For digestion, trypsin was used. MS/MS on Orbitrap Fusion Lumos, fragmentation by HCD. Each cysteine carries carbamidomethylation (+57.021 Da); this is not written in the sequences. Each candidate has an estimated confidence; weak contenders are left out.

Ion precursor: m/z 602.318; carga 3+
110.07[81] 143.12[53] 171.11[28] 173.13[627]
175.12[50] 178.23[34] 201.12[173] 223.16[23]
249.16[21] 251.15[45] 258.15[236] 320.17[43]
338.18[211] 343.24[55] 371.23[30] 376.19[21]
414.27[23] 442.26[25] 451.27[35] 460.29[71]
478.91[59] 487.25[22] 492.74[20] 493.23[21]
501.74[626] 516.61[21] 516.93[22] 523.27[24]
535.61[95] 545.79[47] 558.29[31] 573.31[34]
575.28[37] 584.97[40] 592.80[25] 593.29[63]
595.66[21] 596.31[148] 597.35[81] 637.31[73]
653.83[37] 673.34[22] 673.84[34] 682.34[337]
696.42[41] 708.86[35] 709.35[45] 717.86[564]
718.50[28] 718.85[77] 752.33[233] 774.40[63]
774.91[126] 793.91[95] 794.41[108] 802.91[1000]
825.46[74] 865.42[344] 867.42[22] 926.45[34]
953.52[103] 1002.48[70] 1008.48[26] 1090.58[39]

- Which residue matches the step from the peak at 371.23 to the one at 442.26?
  A residue mass of 71.04, that of alanine (A), matches the observed gap of 71.03.

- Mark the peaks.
  y1 +R at 175.12; y4 +TAL at 460.29; y5 +H at 597.35; y6 +V at 696.42; y7 +E at 825.46; y8 +Q at 953.52; y9 +H at 1090.58; y9++ at 545.79; y10++ +T at 596.31; y11++ +D at 653.83; y12++ +G at 682.34; y13++ +A at 717.86; y14++ +L at 774.40; y14+++ at 516.61; y15++ +G at 802.91; y15+++ at 535.61; y16+++ +L at 573.31; b2 +SL at 201.12; b3 +G at 258.15; b4 +L at 371.23; b5 +A at 442.26; y13-H2O++ at 708.86; y13-NH3++ at 709.35; y15-H2O++ at 793.91; a2 at 173.13; a4 at 343.24; a5 at 414.27; internal LG-CO at 143.12; internal LG at 171.11; internal VHT-H2O at 320.17; internal VHT at 338.18; imm H at 110.07; y15-H2O++ isotope at 794.41

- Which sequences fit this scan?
  SLGLAGDTHQEVHTALR - 99%